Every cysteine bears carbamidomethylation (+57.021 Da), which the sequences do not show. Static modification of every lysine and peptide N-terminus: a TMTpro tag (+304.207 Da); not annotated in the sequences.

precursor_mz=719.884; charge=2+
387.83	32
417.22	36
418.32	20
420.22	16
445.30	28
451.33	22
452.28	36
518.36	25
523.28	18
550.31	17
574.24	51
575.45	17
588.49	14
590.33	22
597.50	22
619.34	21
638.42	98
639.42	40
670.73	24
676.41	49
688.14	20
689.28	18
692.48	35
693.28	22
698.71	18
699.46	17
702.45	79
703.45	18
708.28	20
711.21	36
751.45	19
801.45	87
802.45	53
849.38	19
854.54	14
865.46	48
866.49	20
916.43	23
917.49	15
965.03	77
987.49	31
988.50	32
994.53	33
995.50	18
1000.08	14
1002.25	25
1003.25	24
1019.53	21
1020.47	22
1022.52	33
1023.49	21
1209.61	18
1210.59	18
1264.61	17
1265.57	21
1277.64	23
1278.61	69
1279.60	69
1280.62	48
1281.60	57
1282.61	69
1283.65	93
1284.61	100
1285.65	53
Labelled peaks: y4+ = 445.30, y5+ +E = 574.24, y7+ +LN = 801.45, y8+ +N(+0.98) = 916.43, y9+ +A = 987.49, b1+ +F = 452.28, b2+ +A = 523.28, b3+ +N(+0.98) = 638.42, b4+ +L = 751.45, b5+ +N = 865.46, b6+ +E = 994.53, b9+ +QAA = 1264.61, prec-H2O++ = 711.21, b3+ isotope = 639.42, y7+ isotope = 802.45, b5+ isotope = 866.49, y8+ isotope = 917.49, b6+ isotope = 995.50
Matches:
1) FAN(+0.98)LNEQAAR (confidence 0.98)
Modifications: deamidation on N3 | Formula: C56[13C]7H100N16[15N]2O20 | Bond coverage: 7 of 9 | Source protein: Alpha-internexin (INA, Q16352) | Protein positions: 291-300 | Species: Homo sapiens | Precursor neutral mass: 1437.753 Da | Order not fixed by the main ion series: Q7-A9

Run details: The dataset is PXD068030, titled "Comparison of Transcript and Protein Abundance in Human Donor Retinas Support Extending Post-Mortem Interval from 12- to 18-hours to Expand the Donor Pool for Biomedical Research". The specimen is from Homo sapiens. Experimental condition: material: retina (macular punch inferior to fovea); mixed in multiplex: post-mortem interval 12 h and 18 h, 7 donors; fraction: high pH fraction 21% acetonitrile. Proteolytic enzyme: trypsin. The peptide ions were fragmented by CID; the mass spectrometer was Orbitrap Eclipse. Expect fragment mass errors of up to 0.5 m/z.